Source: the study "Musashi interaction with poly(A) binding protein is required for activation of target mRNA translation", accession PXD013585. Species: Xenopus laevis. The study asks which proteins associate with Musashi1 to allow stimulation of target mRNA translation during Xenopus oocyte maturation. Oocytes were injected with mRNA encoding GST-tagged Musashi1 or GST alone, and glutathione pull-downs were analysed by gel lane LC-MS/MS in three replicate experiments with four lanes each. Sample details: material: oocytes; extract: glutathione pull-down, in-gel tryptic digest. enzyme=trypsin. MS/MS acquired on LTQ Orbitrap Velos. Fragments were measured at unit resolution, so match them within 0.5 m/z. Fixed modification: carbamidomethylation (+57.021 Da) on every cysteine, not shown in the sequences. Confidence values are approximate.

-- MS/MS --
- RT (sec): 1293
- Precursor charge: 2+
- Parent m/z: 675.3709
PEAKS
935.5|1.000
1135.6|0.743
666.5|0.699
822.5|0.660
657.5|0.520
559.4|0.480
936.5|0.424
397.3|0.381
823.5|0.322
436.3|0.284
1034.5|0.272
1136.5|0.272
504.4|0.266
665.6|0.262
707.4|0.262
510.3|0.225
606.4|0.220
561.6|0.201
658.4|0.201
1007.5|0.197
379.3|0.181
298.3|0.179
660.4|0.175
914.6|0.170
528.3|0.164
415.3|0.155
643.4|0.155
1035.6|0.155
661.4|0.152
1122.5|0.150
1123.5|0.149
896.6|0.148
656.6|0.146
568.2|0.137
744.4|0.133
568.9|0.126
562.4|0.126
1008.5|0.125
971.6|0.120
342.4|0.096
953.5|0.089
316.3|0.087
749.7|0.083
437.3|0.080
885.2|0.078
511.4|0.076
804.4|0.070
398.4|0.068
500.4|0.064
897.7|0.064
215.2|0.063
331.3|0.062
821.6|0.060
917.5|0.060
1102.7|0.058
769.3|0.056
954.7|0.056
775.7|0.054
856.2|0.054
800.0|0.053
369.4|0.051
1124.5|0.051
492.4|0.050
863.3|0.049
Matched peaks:
ion	m/z
b2	215.2
b3-H2O	298.3
b3	316.3
y3	379.3
b4-H2O	397.3
b4-H2O isotope	398.4
b4	415.3
y4	436.3
y4 isotope	437.3
a5	500.4
b5-H2O	510.3
b5-H2O isotope	511.4
b5	528.3
y11-H2O^2+	559.4
y6	606.4
b6	643.4
prec-H2O^2+	666.5
y7	707.4
b7	744.4
y8-H2O	804.4
y8	822.5
y8 isotope	823.5
b9-H2O	896.6
b9-H2O isotope	897.7
b9	914.6
y9-H2O	917.5
y9	935.5
y9 isotope	936.5
b10-H2O	953.5
b10	971.6
y10	1034.5
y10 isotope	1035.6
b11	1102.7
y11	1135.6
y11 isotope	1136.5
Rank 1: TLTVIDTGIGMTK - confident
Mods: none
Monoisotopic mass: 1348.7272 Da
Explained intensity: 69%
Bond coverage: 9 of 12
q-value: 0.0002